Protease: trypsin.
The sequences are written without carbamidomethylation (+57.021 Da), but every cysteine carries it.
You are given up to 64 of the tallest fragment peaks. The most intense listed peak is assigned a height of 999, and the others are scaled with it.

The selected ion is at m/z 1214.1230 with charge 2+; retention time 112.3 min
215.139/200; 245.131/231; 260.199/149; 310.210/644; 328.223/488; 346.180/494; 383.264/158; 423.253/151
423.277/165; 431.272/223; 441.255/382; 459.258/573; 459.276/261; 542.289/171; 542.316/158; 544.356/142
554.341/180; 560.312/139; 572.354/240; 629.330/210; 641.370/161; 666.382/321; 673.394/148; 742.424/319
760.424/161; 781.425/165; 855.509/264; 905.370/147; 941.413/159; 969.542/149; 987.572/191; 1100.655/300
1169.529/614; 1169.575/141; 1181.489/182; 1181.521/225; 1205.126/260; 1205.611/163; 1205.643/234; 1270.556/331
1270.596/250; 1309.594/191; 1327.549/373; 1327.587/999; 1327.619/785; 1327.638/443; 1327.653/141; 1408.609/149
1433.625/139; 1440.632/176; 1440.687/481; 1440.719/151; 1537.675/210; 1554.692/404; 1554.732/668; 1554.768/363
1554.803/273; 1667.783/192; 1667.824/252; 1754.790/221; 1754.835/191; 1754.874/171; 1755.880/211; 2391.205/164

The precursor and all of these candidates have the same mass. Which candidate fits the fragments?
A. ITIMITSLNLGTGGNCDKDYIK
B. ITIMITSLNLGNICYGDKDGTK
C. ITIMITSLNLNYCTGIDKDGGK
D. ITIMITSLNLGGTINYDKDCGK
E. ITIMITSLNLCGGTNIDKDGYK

Chosen: A (ITIMITSLNLGTGGNCDKDYIK). Matches (b and y ions) = 18 for A, 14 for B, 13 for C, 14 for D and 13 for E.

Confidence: very strong, 99%
Labelled peaks: 215.139 -> b2; 245.131 -> internal IM; 260.199 -> y2; 310.210 -> b3-H2O; 328.223 -> b3; 346.180 -> internal TIM; 423.253 -> y3; 431.272 -> a4; 441.255 -> b4-H2O; 459.258 -> b4; 544.356 -> a5; 554.341 -> b5-H2O; 572.354 -> b5; 666.382 -> y5; 673.394 -> b6; 742.424 -> b7-H2O; 760.424 -> b7; 855.509 -> b8-H2O; 969.542 -> b9-H2O; 987.572 -> b9; 1100.655 -> b10; 1169.529 -> y10; 1205.126 -> prec-H2O(2+); 1205.611 -> prec-NH3(2+); 1270.556 -> y11; 1309.594 -> y12-H2O; 1327.587 -> y12; 1440.687 -> y13; 1537.675 -> y14-NH3; 1554.732 -> y14; 1667.824 -> y15; 1754.835 -> y16